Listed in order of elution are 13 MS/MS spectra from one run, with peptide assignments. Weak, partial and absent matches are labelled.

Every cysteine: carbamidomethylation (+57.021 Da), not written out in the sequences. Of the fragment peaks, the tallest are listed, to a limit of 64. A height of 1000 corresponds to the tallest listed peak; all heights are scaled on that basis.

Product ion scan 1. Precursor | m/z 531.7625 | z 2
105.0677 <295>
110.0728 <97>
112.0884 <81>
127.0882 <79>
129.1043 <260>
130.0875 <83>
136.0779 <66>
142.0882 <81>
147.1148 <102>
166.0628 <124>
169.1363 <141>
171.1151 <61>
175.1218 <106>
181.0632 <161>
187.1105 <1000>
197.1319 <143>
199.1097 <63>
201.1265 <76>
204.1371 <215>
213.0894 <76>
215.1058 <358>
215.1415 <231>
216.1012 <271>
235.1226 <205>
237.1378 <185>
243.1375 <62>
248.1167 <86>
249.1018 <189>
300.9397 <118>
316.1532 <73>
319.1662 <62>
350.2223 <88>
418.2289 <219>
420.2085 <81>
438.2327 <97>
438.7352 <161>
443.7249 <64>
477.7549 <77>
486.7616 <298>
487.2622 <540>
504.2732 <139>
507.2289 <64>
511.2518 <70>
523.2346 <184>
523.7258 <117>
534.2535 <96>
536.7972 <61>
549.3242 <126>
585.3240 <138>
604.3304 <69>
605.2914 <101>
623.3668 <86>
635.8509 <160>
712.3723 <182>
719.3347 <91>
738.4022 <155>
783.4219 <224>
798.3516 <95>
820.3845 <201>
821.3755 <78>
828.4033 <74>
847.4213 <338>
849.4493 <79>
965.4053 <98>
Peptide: EITNANMNR (prob. 90%)
PTMs: none
Matched intensity: 11%
Bonds covered: 6 of 8
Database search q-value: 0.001
Source protein: HD domain-containing protein (RAK27_15590, A0AAW9JWT6)
Protein's organism: Carnobacterium maltaromaticum
Peptide ends: one end was not made by the enzyme
Fragment assignments: {"215.1415": "a2", "820.3845": "y7", "175.1218": "y1", "605.2914": "y5", "534.2535": "y4", "719.3347": "y6", "420.2085": "y3", "112.0884": "imm R-NH3", "243.1375": "b2"}

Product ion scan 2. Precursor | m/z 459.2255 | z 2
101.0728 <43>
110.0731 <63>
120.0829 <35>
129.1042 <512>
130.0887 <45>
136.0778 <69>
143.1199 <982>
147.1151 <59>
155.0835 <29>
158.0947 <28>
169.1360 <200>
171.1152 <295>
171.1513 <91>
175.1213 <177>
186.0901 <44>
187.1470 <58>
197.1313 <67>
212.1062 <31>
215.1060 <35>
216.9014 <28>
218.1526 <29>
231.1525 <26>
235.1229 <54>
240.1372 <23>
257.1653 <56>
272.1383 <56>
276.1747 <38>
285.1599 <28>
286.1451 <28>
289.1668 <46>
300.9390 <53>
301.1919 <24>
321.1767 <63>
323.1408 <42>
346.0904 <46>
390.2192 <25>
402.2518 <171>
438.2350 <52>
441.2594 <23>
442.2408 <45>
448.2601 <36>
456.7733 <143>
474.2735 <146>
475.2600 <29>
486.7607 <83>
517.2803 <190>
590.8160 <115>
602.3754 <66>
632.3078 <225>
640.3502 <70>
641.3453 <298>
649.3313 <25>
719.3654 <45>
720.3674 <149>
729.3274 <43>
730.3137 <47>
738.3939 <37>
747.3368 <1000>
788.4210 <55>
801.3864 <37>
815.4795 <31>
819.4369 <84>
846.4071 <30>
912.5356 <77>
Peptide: AVDDDINR (prob. 99%)
PTMs: none
Matched intensity: 49%
Bonds covered: 7 of 7
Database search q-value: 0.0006
Source protein: NlpC/P60 family protein (RAK27_08895, A0AAW9JQM7)
Protein's organism: Carnobacterium maltaromaticum
Peptide ends: one end was not made by the enzyme
Fragment assignments: {"747.3368": "y6", "143.1199": "a2", "171.1152": "b2", "632.3078": "y5", "517.2803": "y4", "175.1213": "y1", "402.2518": "y3", "272.1383": "y2-NH3", "730.3137": "y6-NH3", "289.1668": "y2", "346.0904": "internal-DDD", "729.3274": "y6-H2O", "215.1060": "internal-VD", "846.4071": "y7", "286.1451": "b3", "158.0947": "y1-NH3"}

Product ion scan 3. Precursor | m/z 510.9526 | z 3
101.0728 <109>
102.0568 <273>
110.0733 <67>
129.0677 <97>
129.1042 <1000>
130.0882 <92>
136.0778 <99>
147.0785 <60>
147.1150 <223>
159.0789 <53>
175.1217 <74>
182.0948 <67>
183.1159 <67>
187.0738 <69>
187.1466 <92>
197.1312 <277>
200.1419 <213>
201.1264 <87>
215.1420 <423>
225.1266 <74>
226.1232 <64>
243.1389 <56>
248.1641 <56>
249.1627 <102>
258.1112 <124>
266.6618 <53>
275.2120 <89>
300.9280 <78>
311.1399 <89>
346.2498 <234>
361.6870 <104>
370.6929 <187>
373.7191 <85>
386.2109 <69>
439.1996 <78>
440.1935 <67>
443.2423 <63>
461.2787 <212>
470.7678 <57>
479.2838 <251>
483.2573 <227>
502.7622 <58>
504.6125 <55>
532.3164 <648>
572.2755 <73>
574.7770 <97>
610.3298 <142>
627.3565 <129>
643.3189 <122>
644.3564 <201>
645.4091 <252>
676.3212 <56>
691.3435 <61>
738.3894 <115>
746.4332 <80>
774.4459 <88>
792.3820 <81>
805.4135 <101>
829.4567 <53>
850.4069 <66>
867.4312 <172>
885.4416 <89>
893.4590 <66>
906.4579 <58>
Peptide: EIAKGEQEIADAKK at M+1 (prob. 99%)
PTMs: none
Matched intensity: 53%
Bonds covered: 8 of 13
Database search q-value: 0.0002
Source protein: FtsX-like permease family protein (RAK27_01070, A0AAW9K4I5)
Protein's organism: Carnobacterium maltaromaticum
Fragment assignments: {"129.1042": "y1-H2O", "532.3164": "y5", "215.1420": "a2", "102.0568": "a1", "346.2498": "y3", "147.1150": "y1", "461.2787": "y4", "644.3564": "y12++", "867.4312": "b8-H2O", "610.3298": "b6-H2O", "258.1112": "internal-ADA", "738.3894": "b7-H2O", "101.0728": "imm Q", "130.0882": "y1-NH3", "885.4416": "b8", "275.2120": "y2", "774.4459": "y7", "225.1266": "b2-H2O", "386.2109": "internal-AKGE", "443.2423": "y8-NH3++", "243.1389": "b2", "504.6125": "prec-H2O+++", "266.6618": "y5++"}

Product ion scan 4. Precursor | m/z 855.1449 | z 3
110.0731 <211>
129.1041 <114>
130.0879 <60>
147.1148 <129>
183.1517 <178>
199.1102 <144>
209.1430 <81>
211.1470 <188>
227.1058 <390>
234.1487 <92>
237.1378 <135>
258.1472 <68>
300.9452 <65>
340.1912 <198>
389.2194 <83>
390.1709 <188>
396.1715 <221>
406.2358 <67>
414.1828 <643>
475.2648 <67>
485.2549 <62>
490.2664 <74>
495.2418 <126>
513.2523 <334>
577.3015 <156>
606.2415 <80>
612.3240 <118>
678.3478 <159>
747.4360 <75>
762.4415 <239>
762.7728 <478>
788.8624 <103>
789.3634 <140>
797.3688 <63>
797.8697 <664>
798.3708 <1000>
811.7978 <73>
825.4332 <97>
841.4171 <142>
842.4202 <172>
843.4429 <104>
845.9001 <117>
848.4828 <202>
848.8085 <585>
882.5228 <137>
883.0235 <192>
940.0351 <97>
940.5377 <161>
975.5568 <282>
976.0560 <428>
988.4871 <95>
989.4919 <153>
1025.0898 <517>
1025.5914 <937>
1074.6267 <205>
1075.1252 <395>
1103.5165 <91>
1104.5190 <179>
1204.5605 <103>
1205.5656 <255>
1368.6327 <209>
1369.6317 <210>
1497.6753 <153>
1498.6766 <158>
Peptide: EFHVVADTGIHARPATLLVQTASK at M+2 (prob. 85%)
PTMs: none
Matched intensity: 51%
Bonds covered: 9 of 23
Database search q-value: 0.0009
Source protein: Phosphocarrier protein HPr (RAK27_07445, A0AAW9JPW0)
Protein's organism: Carnobacterium maltaromaticum
Fragment assignments: {"1025.5914": "y20++ iso1", "414.1828": "b3", "848.8085": "prec-NH3+++", "1025.0898": "y20++", "762.7728": "y22+++ iso1", "976.0560": "y19++ iso1", "1075.1252": "y21++ iso1", "513.2523": "b4", "975.5568": "y19++", "762.4415": "y22+++", "396.1715": "b3-H2O", "110.0731": "imm H", "1074.6267": "y21++", "883.0235": "y17++ iso1", "940.5377": "y18++ iso1", "882.5228": "y17++", "147.1148": "y1", "495.2418": "b4-H2O", "612.3240": "b5", "129.1041": "y1-H2O", "843.4429": "b16-NH3++", "940.0351": "y18++", "234.1487": "y2", "406.2358": "y4", "485.2549": "a4", "130.0879": "y1-NH3"}

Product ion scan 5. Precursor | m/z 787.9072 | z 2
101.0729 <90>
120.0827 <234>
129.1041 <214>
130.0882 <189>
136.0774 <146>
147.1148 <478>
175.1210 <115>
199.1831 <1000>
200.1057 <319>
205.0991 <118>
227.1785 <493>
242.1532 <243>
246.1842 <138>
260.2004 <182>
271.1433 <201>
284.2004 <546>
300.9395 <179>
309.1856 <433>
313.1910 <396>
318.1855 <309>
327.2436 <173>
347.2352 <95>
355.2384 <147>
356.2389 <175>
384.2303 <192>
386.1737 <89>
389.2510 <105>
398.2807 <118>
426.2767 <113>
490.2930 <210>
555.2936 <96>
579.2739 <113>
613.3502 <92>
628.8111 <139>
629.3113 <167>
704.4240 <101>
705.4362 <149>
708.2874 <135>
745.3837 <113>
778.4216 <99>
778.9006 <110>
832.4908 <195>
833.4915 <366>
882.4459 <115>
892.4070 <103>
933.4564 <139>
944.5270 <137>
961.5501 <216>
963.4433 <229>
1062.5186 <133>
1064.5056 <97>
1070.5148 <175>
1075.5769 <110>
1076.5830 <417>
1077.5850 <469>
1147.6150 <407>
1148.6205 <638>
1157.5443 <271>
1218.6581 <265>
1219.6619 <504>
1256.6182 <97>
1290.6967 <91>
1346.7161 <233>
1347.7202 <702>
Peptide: FGIVSHMEYYTVK at M+1 (prob. 99%)
PTMs: none
Matched intensity: 21%
Bonds covered: 9 of 12
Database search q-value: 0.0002
Source protein: Holliday junction branch migration complex subunit RuvB (ruvB, A0AAW9JP92)
Protein's organism: Carnobacterium maltaromaticum
Fragment assignments: {"147.1148": "y1", "318.1855": "b3", "1157.5443": "y9", "120.0827": "imm F", "129.1041": "y1-H2O", "130.0882": "y1-NH3", "1070.5148": "y8", "629.3113": "y10++ iso1", "136.0774": "imm Y", "628.8111": "y10++", "933.4564": "y7", "246.1842": "y2", "205.0991": "b2", "579.2739": "y9++", "1064.5056": "b9", "1256.6182": "y10", "347.2352": "y3"}

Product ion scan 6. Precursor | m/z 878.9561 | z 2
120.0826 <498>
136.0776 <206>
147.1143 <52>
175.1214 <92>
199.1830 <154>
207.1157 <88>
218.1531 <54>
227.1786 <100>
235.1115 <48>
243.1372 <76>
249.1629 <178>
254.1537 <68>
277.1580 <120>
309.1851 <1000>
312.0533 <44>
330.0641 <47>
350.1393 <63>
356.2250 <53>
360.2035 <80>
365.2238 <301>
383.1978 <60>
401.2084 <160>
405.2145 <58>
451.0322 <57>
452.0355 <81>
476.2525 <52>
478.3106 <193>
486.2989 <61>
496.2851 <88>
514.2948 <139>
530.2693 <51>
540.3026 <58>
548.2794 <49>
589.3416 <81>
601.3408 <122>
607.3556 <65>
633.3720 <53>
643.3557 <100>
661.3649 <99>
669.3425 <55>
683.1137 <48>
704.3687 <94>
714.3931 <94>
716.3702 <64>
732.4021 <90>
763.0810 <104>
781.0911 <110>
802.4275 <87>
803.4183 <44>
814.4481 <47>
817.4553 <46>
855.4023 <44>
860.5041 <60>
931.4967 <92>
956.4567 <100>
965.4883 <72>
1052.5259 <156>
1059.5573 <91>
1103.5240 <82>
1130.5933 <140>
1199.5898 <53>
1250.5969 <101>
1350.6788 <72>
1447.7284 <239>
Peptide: unassigned

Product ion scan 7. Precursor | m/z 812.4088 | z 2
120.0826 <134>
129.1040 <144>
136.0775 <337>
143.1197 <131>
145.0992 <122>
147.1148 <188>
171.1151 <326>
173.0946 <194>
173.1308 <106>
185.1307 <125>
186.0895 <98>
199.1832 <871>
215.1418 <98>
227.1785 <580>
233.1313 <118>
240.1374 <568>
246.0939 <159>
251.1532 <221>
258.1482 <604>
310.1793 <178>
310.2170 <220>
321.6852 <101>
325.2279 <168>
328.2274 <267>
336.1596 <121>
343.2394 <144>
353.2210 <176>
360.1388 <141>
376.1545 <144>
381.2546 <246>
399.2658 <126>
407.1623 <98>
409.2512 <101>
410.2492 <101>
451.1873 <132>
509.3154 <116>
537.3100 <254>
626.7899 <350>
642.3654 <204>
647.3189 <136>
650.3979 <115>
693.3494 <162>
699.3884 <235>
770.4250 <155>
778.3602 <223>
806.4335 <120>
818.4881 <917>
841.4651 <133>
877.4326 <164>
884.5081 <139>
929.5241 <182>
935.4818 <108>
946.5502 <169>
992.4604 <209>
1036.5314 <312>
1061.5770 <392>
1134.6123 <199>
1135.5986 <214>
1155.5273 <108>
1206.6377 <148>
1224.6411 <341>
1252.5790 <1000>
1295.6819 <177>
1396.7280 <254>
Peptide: VASLPYDVMNSAEAR at M+1 (prob. 99%)
PTMs: none
Matched intensity: 30%
Bonds covered: 8 of 14
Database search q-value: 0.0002
Source protein: DUF1015 family protein (RAK27_00850, A0AAW9JYB5)
Protein's organism: Carnobacterium maltaromaticum
Fragment assignments: {"1252.5790": "y11", "258.1482": "b3", "240.1374": "b3-H2O", "626.7899": "y11++", "136.0775": "imm Y", "171.1151": "b2", "778.3602": "y7", "992.4604": "y9", "353.2210": "b4-H2O", "877.4326": "y8", "376.1545": "internal-PYD", "647.3189": "y6", "143.1197": "a2", "1155.5273": "y10"}

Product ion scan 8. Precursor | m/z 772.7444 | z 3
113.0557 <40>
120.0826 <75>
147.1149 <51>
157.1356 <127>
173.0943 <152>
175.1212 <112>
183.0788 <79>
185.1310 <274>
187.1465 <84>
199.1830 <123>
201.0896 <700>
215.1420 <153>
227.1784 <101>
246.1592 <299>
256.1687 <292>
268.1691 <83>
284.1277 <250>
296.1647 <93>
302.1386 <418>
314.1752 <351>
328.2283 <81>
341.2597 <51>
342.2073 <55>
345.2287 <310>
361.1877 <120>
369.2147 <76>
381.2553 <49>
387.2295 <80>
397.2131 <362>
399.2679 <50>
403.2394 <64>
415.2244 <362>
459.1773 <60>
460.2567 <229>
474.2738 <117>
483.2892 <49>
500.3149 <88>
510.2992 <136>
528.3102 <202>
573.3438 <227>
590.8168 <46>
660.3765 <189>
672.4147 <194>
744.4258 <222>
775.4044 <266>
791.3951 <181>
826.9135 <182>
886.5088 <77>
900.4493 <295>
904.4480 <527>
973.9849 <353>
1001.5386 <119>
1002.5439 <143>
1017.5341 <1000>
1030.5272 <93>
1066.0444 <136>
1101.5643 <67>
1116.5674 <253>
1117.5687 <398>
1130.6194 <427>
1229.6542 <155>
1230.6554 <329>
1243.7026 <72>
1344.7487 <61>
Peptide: IAALFFAGATGDRDATYVSNVR at M+1 (prob. 90%)
PTMs: none
Matched intensity: 19%
Bonds covered: 9 of 21
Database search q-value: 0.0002
Source protein: tRNA modification GTPase MnmE (mnmE, A0AAW9K8V3)
Protein's organism: Carnobacterium maltaromaticum
Fragment assignments: {"973.9849": "y18++", "900.4493": "y17++", "256.1687": "b3", "185.1310": "b2", "826.9135": "y16++", "791.3951": "y15++", "1066.0444": "y20++", "157.1356": "a2", "175.1212": "y1", "1030.5272": "y19++", "120.0826": "imm F", "1101.5643": "y21++", "403.2394": "internal-AALF", "590.8168": "y10++"}

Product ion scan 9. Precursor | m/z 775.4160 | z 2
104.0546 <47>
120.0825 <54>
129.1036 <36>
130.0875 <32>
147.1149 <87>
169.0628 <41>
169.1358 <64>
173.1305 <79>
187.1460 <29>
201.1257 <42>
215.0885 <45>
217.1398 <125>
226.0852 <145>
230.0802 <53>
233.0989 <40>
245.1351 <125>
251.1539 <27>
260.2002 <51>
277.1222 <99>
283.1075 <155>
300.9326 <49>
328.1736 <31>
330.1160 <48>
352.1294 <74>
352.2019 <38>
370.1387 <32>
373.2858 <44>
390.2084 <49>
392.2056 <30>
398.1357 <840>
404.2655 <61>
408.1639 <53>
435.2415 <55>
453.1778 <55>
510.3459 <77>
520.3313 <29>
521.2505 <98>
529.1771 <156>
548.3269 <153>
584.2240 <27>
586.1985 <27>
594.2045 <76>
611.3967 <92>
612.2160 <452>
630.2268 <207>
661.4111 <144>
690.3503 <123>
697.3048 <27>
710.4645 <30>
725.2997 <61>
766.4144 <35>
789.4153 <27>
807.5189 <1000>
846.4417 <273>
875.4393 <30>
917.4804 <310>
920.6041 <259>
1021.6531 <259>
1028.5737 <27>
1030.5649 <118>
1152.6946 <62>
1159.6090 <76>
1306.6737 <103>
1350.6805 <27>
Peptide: AN[Ammonia-loss]GGDMTLPVTHLLK (prob. 75%)
Fragment assignments: {"807.5189": "y7", "398.1357": "b5", "612.2160": "b7-H2O", "920.6041": "y8", "1021.6531": "y9", "630.2268": "b7", "529.1771": "b6", "283.1075": "b4", "548.3269": "internal-PVTHL", "226.0852": "b3", "661.4111": "internal-PVTHLL", "611.3967": "y5", "147.1149": "y1", "173.1305": "internal-VT-CO", "510.3459": "y4", "1152.6946": "y10", "404.2655": "y7++", "725.2997": "b8-H2O", "435.2415": "internal-PVTH", "230.0802": "internal-GGD", "260.2002": "y2", "104.0546": "imm M", "215.0885": "internal-MT-H2O", "373.2858": "y3", "201.1257": "internal-VT", "169.0628": "b2", "233.0989": "internal-MT", "352.2019": "internal-THL", "129.1036": "y1-H2O", "766.4144": "prec-H2O++", "130.0875": "y1-NH3", "370.1387": "a5", "710.4645": "y6", "251.1539": "internal-HL"}

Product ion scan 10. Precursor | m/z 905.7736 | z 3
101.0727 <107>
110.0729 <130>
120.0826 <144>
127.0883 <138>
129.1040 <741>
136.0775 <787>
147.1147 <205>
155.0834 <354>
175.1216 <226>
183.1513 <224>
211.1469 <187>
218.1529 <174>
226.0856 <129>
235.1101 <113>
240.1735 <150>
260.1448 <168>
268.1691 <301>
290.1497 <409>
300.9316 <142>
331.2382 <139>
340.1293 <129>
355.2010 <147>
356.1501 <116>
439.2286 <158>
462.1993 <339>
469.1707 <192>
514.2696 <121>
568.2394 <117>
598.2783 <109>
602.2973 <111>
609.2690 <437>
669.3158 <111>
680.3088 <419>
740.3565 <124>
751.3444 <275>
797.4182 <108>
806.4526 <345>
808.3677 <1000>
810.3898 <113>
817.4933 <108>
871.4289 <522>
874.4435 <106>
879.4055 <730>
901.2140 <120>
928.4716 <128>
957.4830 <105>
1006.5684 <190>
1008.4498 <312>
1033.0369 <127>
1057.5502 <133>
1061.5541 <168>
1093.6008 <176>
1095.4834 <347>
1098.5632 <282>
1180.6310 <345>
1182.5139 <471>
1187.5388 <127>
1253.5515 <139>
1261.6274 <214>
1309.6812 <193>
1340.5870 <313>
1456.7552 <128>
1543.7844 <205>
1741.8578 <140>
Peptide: VMKPEELEAAYLSASSEAGAAFGDDR at M+1 (prob. 99%)
PTMs: none
Matched intensity: 51%
Bonds covered: 16 of 25
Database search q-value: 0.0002
Source protein: Biotin carboxylase (RAK27_06110, A0AAW9JXJ6)
Protein's organism: Carnobacterium maltaromaticum
Fragment assignments: {"808.3677": "y8", "136.0775": "imm Y", "879.4055": "y9", "1182.5139": "y12", "609.2690": "y5", "680.3088": "y6", "290.1497": "y2", "1095.4834": "y11", "462.1993": "y4", "1340.5870": "y14", "1008.4498": "y10", "1098.5632": "b10", "751.3444": "y7", "175.1216": "y1", "1261.6274": "b11", "260.1448": "internal-MK", "355.2010": "internal-KPE", "120.0826": "imm F", "1253.5515": "y13", "514.2696": "b9++", "356.1501": "internal-PEE", "235.1101": "internal-AY", "669.3158": "internal-PEELEA", "598.2783": "internal-PEELE"}

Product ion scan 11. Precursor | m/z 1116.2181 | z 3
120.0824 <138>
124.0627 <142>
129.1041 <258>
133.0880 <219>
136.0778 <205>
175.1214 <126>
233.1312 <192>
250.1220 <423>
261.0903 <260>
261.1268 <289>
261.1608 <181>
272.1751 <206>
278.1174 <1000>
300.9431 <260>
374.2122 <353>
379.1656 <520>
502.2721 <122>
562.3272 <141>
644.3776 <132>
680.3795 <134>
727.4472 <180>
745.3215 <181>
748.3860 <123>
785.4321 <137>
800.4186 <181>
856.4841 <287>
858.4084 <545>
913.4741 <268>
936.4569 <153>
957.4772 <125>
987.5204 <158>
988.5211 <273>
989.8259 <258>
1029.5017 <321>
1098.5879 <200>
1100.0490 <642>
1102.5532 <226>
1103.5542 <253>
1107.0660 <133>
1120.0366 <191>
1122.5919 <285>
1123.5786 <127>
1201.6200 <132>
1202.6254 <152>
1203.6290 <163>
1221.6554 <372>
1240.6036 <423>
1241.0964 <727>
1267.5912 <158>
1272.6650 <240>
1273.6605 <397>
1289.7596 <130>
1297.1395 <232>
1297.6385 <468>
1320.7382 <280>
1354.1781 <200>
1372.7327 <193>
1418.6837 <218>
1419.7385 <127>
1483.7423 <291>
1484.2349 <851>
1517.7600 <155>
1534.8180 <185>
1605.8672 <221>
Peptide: NYTPYLIGNAGSQ[Deamidated]SLTHFLAMEGMGESLTNK at M+1 (prob. 65%); alternatively NYTPYLIGN[Deamidated]AGSQSLTHFLAMEGMGESLTNK at M+1 (prob. 15%); alternatively NYTPYLIGNAGSQSLTHFLAMEGMGESLTNK at M+2 (prob. 5%)
Source protein: Protein DltD (dltD, A0AAW9K235)
Protein's organism: Carnobacterium maltaromaticum
Fragment assignments, taking the likeliest candidate: {"278.1174": "b2", "1484.2349": "y28++", "1241.0964": "y24++", "379.1656": "b3", "1297.6385": "y25++", "250.1220": "a2", "374.2122": "internal-PYL", "261.0903": "b2-NH3", "129.1041": "y1-H2O", "989.8259": "y28+++", "136.0778": "imm Y", "1354.1781": "y26++", "1120.0366": "y21++", "261.1608": "y2", "1267.5912": "y12", "936.4569": "y9", "562.3272": "y5", "120.0824": "imm F", "748.3860": "y7"}

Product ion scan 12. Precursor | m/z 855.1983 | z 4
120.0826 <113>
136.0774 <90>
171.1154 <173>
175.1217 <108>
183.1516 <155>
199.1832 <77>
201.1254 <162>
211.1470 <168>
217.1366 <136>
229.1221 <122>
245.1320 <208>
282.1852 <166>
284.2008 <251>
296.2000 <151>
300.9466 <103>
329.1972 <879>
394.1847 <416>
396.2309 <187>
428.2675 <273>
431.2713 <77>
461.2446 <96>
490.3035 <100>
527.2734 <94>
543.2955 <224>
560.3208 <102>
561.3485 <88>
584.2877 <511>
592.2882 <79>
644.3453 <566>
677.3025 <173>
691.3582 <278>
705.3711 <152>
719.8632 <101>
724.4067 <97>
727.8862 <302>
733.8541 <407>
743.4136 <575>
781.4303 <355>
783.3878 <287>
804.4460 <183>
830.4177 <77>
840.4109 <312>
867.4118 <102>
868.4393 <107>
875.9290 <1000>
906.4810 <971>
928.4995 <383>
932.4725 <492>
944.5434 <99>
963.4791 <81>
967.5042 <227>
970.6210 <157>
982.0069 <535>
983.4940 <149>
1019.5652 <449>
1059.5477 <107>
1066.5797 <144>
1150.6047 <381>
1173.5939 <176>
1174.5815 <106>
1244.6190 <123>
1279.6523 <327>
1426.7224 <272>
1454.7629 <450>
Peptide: GRVEGMEAHGNSQIVNAIVPLANMFGYATTLR at M+1 (prob. 90%)
PTMs: none
Matched intensity: 46%
Bonds covered: 14 of 31
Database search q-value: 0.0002
Fragment assignments: {"875.9290": "b17++", "982.0069": "b19++", "584.2877": "b17+++", "932.4725": "b18++", "1454.7629": "y13", "733.8541": "b14++", "928.4995": "y8", "781.4303": "y7", "840.4109": "b16++", "727.8862": "y13++", "783.3878": "b15++", "284.2008": "internal-AIV", "396.2309": "internal-PLAN", "1173.5939": "y10", "211.1470": "internal-PL", "282.1852": "internal-PLA", "201.1254": "internal-VE-CO", "183.1516": "internal-PL-CO", "1244.6190": "y11", "229.1221": "internal-VE", "120.0826": "imm F", "175.1217": "y1", "1059.5477": "y9", "867.4118": "b17-NH3++", "490.3035": "y4", "724.4067": "y6", "527.2734": "internal-PLANM", "136.0774": "imm Y"}

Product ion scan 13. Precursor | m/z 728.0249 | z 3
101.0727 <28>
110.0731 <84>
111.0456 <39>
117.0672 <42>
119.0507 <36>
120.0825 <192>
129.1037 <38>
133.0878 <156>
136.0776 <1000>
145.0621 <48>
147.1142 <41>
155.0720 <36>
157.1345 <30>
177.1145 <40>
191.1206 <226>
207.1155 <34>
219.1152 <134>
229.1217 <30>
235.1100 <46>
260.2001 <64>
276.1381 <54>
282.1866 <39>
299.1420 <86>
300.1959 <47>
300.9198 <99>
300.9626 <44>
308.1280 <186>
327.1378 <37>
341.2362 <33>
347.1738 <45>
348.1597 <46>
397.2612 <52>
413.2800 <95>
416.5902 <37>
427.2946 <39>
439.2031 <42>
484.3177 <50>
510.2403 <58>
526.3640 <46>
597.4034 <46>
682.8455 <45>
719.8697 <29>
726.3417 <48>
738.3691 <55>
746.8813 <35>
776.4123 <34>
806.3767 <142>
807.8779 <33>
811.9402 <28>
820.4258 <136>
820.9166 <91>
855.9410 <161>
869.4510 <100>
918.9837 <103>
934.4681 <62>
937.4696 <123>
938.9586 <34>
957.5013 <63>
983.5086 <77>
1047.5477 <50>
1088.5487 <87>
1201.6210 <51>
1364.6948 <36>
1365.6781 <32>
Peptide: SGYYAFQYIMHEFFHIK at M+1 (prob. 99%)
PTMs: none
Matched intensity: 64%
Bonds covered: 12 of 16
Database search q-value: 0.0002
Fragment assignments: {"136.0776": "imm Y", "191.1206": "internal-AF-CO", "120.0825": "imm F", "308.1280": "b3", "855.9410": "y13++", "820.4258": "y12++", "219.1152": "internal-AF", "937.4696": "y14++", "1088.5487": "y8", "299.1420": "internal-YY-CO", "110.0731": "imm H", "260.2001": "y2", "957.5013": "y7", "510.2403": "internal-YAFQ", "738.3691": "y11-NH3++", "276.1381": "internal-FQ", "397.2612": "y3", "1201.6210": "y9", "145.0621": "b2", "235.1100": "internal-YA", "682.8455": "y10++", "347.1738": "internal-AFQ", "439.2031": "internal-FQY", "117.0672": "a2", "147.1142": "y1", "129.1037": "y1-H2O", "327.1378": "internal-YY", "1364.6948": "y10", "746.8813": "y11++", "207.1155": "internal-YA-CO", "101.0727": "imm Q"}

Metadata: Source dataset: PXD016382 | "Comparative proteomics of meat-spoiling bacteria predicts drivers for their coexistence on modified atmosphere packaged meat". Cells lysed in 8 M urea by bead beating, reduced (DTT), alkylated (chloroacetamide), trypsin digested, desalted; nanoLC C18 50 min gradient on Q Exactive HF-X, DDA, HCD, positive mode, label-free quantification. The sample: material: bacterial cells; medium: meat simulation medium; time: exponential growth phase. Proteolytic enzyme: trypsin. The fragmentation method was HCD, and the measurements were made on Q Exactive HF-X.